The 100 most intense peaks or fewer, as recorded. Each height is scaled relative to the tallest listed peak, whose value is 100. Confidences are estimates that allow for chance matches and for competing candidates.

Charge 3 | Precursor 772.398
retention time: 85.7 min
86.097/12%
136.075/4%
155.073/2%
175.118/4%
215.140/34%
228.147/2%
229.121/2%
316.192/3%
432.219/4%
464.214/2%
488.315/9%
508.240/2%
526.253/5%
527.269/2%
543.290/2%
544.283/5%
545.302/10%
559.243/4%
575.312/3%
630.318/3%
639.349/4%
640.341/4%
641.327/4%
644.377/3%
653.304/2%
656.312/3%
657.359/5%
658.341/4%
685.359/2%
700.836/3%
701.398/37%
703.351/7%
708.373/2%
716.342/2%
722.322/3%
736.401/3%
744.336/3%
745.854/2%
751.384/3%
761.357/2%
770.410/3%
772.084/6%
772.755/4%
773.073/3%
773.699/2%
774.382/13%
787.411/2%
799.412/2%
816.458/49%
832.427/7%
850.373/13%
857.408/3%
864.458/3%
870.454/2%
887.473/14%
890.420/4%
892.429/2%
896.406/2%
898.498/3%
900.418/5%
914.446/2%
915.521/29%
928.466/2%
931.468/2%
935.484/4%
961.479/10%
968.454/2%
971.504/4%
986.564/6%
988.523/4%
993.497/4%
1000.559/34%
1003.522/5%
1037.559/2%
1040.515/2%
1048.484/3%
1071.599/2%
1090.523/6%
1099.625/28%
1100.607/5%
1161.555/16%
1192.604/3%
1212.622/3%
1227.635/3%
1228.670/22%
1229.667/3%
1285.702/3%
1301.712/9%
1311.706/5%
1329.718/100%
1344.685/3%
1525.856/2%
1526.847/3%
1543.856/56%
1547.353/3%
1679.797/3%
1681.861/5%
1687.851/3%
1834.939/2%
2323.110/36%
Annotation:
y1: 175.118
y4: 488.315
y7: 816.458
y8: 915.521
y9: 986.564
y10: 1100.607
y12: 1344.685
b6: 544.283
b7: 657.359
b10: 971.504
y8-NH3: 898.498
y11-NH3: 1212.622
b6-H2O: 526.253
b7-H2O: 639.349
b7-NH3: 640.341
L/I immonium: 86.097
Candidates, best first:
  TSVNAALSNLDENAVDNVTLVR (prob. 90%)
PTMs: none | Monoisotopic mass: 2314.1765 Da | Source protein: tRNA/tmRNA (uracil-C(5))-methyltransferase (trmA, Q9RHS9) | Protein positions: 240-261 | Organism: Pseudomonas fluorescens | Order not shown by the fragments: T1-A6, S8-L10, D11-E12, D16-V18, T19-V21
Probably co-isolated: GFQRVDALLVETPV (2+), giving y2 215.140, b6 703.351, b8 887.473, b9 1000.559, b10 1099.625, b11 1228.670, b12 1329.718

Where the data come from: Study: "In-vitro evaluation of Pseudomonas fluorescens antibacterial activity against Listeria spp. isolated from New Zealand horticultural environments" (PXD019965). The material is from Pseudomonas fluorescens. Recorded for this sample: material: cells; medium: BHI broth; time: 24 h growth; extract: whole-cell lysate, tryptic digest. Protease for the digest: trypsin. Instrument | TripleTOF 6600.